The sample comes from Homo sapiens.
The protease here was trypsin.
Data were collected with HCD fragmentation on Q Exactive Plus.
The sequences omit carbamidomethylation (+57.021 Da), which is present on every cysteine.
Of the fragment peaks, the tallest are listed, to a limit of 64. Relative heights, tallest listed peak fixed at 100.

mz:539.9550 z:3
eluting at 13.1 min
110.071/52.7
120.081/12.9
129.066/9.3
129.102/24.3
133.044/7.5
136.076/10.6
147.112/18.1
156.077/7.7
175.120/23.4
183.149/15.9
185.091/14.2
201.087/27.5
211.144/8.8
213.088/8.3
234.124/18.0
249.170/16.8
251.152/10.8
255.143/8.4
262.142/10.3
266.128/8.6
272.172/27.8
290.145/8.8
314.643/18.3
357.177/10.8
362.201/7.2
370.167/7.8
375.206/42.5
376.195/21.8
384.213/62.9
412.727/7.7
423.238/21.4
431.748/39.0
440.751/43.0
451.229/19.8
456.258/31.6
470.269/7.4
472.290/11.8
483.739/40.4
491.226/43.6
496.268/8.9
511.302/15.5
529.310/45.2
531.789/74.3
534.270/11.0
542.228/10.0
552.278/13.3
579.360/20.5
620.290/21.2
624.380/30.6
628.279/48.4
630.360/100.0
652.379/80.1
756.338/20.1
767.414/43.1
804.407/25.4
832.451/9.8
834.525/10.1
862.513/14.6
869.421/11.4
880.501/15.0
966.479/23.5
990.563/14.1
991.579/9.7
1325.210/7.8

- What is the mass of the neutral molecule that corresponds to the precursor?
  1616.843 Da, i.e. (m/z − 1.00728) × 3.

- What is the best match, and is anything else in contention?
  RGLEPVPIQHN(deam)GGSR (prob. 0.99)

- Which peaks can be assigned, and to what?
  175.120	y1
376.195	y4
491.226	y5
628.279	y6
314.643	y6^2
756.338	y7
869.421	y8
966.479	y9
483.739	y9^2
456.258	b4
652.379	b6
862.513	b8
990.563	b9
370.167	y7-NH3^2
624.380	a6
834.525	a8
534.270	p-NH3^3
110.071	imm(H)